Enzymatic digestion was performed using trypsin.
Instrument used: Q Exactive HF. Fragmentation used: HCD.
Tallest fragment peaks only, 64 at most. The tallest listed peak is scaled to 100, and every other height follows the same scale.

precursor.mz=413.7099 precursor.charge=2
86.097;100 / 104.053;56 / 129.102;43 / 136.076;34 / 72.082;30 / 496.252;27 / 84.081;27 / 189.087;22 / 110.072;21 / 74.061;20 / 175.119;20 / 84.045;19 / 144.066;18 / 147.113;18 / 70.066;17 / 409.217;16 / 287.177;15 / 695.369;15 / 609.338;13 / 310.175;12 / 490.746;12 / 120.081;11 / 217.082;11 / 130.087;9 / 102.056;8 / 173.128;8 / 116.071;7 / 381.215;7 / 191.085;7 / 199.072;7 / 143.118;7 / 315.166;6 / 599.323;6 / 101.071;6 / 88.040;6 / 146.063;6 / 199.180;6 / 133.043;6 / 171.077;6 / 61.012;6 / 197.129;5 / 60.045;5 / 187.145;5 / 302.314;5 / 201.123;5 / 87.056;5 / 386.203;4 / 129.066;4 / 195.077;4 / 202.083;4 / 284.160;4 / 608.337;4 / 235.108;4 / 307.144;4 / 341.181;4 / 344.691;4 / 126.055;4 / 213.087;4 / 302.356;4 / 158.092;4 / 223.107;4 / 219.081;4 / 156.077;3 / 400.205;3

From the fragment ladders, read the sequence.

Since the precursor at m/z 413.7099 has charge 2+, its neutral mass is 825.405 Da.

y ions, from the C-terminus, starting at water plus a proton (19.018):
y1 147.113: +128.095 = K
y2 310.175: +163.062 = Y
y3 381.215: +71.040 = A
y5 608.337: +227.122 = a mass that would fit A + R, or L/I + N, or Q + V
y6 695.369: +87.032 = S
Gap from the last y ion to MH+: 131.04 = M

Partial sequence: MS[227.122]AYK.

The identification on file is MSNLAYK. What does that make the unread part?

- NL: calculated 227.127, observed 227.122
Whole peptide: calculated 825.405 Da, measured 825.405.

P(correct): 98%
Fragment ions: immonium S (60.045) | immonium K-17 (84.081) | immonium L/I (86.097) | immonium N (87.056) | immonium M (104.053) | y1-18 (129.102) | y1-17 (130.087) | immonium Y (136.076) | y1 (147.113) | a2 (191.085) | b2 (219.081) | y2 (310.175) | int(SNL) (315.166) | y3 (381.215) | int(SNLA) (386.203) | y5 (608.337) | y6 (695.369)